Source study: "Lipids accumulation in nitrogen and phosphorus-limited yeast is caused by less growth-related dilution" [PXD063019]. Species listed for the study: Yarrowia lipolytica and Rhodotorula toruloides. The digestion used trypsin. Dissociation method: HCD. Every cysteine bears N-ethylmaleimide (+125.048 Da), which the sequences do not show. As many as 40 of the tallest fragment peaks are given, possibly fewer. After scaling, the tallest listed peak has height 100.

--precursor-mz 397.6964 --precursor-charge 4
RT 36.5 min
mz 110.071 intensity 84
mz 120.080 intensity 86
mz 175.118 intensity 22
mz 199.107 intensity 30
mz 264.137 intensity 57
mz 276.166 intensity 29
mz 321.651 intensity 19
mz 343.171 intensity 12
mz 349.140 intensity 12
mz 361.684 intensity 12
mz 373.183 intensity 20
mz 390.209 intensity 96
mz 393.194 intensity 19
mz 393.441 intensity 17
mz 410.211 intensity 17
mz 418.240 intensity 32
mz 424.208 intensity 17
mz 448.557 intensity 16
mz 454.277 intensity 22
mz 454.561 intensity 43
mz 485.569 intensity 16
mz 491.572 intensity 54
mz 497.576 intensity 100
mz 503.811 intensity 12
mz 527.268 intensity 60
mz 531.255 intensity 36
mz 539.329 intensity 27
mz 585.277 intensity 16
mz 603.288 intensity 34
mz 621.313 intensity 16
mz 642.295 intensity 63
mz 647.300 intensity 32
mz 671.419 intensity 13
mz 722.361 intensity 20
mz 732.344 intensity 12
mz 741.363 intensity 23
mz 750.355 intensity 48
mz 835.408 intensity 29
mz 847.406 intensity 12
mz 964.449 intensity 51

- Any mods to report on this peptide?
  No, nothing to report.

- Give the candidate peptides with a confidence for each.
  PEGRPYFVDHNTR, 0.98

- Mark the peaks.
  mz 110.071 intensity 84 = immonium H
mz 120.080 intensity 86 = immonium F
mz 175.118 intensity 22 = y1
mz 199.107 intensity 30 = a2
mz 264.137 intensity 57 = y4^2
mz 276.166 intensity 29 = y2
mz 321.651 intensity 19 = y5^2
mz 343.171 intensity 12 = int. EGR
mz 349.140 intensity 12 = unknown
mz 361.684 intensity 12 = unknown
mz 373.183 intensity 20 = y3-NH3
mz 390.209 intensity 96 = y3
mz 393.194 intensity 19 = precursor-H2O^4
mz 393.441 intensity 17 = precursor-NH3^4
mz 410.211 intensity 17 = unknown
mz 418.240 intensity 32 = unknown
mz 424.208 intensity 17 = b7^2
mz 448.557 intensity 16 = unknown
mz 454.277 intensity 22 = unknown
mz 454.561 intensity 43 = y11^3
mz 485.569 intensity 16 = unknown
mz 491.572 intensity 54 = unknown
mz 497.576 intensity 100 = y12^3
mz 503.811 intensity 12 = unknown
mz 527.268 intensity 60 = y4
mz 531.255 intensity 36 = b9^2
mz 539.329 intensity 27 = unknown
mz 585.277 intensity 16 = unknown
mz 603.288 intensity 34 = unknown
mz 621.313 intensity 16 = unknown
mz 642.295 intensity 63 = y5
mz 647.300 intensity 32 = unknown
mz 671.419 intensity 13 = unknown
mz 722.361 intensity 20 = unknown
mz 732.344 intensity 12 = unknown
mz 741.363 intensity 23 = y6
mz 750.355 intensity 48 = unknown
mz 835.408 intensity 29 = unknown
mz 847.406 intensity 12 = b7
mz 964.449 intensity 51 = unknown

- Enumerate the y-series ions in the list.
  y1, y2, y3, y4, y5, y6, y11 and y12.

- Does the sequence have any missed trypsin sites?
  Missed cleavages: none.

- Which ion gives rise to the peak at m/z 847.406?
  At m/z 847.406: b7, corresponding to the first 7 residues (PEGRPYF), charge 1+.

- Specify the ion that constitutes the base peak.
  Ion y12^3 is the peak at m/z 497.576: the last 12 residues (EGRPYFVDHNTR), charge 3+.